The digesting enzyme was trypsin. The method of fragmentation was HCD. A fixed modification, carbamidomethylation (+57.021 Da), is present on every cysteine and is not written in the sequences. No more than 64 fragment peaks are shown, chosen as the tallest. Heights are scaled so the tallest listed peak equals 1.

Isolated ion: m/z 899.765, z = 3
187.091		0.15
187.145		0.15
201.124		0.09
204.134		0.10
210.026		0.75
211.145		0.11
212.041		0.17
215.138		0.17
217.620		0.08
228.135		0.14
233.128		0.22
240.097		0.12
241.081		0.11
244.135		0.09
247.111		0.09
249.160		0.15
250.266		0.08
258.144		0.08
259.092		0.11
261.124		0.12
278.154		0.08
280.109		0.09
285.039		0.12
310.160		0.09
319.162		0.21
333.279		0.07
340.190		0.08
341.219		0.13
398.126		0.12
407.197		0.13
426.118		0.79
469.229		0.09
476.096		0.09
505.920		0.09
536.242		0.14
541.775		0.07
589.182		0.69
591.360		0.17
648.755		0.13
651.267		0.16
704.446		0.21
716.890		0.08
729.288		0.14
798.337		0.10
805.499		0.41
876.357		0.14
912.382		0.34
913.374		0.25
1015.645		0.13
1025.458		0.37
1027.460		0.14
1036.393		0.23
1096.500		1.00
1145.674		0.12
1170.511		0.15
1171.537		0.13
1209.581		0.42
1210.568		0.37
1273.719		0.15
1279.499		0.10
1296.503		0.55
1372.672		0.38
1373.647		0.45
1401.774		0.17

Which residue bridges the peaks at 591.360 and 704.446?
The spacing comes out at 113.086. That corresponds to leucine or isoleucine (L/I), residue mass 113.084.

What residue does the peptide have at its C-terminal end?
Lysine, symbol K.

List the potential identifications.
1. LNLLHITPIEEQPYCFCSYN[+0.9840]GK 0.98

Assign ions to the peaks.
1296.503 [y10], 805.499 [b7], 1036.393 [y8], 319.162 [y3], 704.446 [b6], 591.360 [b5], 1401.774 [b12], 1170.511 [y19-NH3^2], 1273.719 [b11], 228.135 [b2], 729.288 [y6], 876.357 [y7], 648.755 [y10^2], 341.219 [b3], 204.134 [y2], 469.229 [int(PIEE)], 340.190 [int(PIE)]

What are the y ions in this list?
y2, y3, y6, y7, y8 and y10.

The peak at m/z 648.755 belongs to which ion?
That's y10^2 at m/z 648.755, in other words the last 10 residues (PYCFCSYNGK), charge 2+.